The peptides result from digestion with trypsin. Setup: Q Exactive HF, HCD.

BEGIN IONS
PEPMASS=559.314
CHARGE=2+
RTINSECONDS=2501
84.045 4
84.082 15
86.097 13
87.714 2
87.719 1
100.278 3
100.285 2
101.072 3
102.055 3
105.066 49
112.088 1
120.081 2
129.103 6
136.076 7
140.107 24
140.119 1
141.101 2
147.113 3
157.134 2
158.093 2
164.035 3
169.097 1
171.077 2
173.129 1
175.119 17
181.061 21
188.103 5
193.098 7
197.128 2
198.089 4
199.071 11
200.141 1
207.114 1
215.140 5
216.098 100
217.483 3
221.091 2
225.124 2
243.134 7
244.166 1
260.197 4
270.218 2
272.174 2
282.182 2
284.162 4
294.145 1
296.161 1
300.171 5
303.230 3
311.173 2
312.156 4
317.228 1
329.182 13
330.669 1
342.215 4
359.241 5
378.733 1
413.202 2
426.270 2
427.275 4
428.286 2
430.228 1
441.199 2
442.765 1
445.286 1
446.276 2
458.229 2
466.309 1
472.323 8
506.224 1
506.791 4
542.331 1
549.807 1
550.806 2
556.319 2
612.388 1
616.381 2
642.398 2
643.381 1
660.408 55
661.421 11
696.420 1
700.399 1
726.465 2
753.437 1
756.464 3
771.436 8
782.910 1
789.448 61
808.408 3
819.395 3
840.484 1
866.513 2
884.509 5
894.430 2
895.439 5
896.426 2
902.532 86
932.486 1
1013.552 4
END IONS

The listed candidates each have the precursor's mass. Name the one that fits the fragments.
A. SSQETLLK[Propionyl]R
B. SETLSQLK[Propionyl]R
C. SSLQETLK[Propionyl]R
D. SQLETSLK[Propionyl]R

D
Matched b and y ions stand at 3 for A, 3 for B, 3 for C and 9 for D.

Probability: 0.90
Assignments: 84.045 (imm E-H2O) | 86.097 (imm L/I) | 101.072 (imm Q) | 102.055 (imm E) | 112.088 (imm R-NH3) | 158.093 (y1-NH3) | 175.119 (y1) | 188.103 (a2) | 198.089 (b2-H2O) | 199.071 (b2-NH3) | 215.140 (internal-LE-CO) | 216.098 (b2) | 225.124 (internal-LE-H2O) | 243.134 (internal-LE) | 311.173 (b3-H2O) | 312.156 (b3-NH3) | 329.182 (b3) | 342.215 (y2-NH3) | 359.241 (y2) | 430.228 (a4) | 441.199 (b4-NH3) | 442.765 (y7-H2O²⁺) | 458.229 (b4) | 472.323 (y3) | 506.791 (y8-H2O²⁺) | 542.331 (y4-NH3) | 550.806 (p-NH3²⁺) | 642.398 (y5-H2O) | 643.381 (y5-NH3) | 660.408 (y5) | 771.436 (y6-H2O) | 789.448 (y6) | 902.532 (y7)